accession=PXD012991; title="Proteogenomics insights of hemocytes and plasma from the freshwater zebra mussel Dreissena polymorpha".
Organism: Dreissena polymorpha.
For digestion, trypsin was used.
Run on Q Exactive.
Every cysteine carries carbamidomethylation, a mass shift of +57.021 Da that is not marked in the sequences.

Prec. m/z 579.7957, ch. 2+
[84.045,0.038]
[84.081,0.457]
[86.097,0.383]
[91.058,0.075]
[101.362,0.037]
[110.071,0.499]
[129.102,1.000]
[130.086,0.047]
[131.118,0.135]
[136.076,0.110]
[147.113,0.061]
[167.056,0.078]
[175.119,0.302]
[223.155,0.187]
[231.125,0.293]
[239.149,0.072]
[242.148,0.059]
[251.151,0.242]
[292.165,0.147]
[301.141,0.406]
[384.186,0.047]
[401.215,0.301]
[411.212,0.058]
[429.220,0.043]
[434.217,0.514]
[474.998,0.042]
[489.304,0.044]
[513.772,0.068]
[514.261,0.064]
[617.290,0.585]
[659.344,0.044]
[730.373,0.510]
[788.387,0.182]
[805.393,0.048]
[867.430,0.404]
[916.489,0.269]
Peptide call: YKHLSEPER
Conf.: probable
Modifications: none
Elemental formula: C51H79N15O16
Precursor mass error: -5.2 ppm
Intensity explained: 61%
Bond coverage: 5 of 8
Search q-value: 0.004
Protein: 26S proteasome non-ATPase regulatory subunit 1/RPN2 N-terminal domain-containing protein (DPMN_138149, A0A9D4G390)
Taxon: Dreissena polymorpha
Observed mass: 1157.577 Da
Order taken from the database: Y1-K2, S5-E6, P7-E8
Fragment matches: y1 (175.119); y3 (401.215); y5 (617.290); y6 (730.373); y7 (867.430); y7 2+ (434.217); b2 (292.165); b3 (429.220); y3-NH3 (384.186); b3-H2O (411.212); int(HL-CO) (223.155); int(HL) (251.151); immonium E-H2O (84.045); immonium K-NH3 (84.081); immonium L/I (86.097); immonium H (110.071); immonium Y (136.076)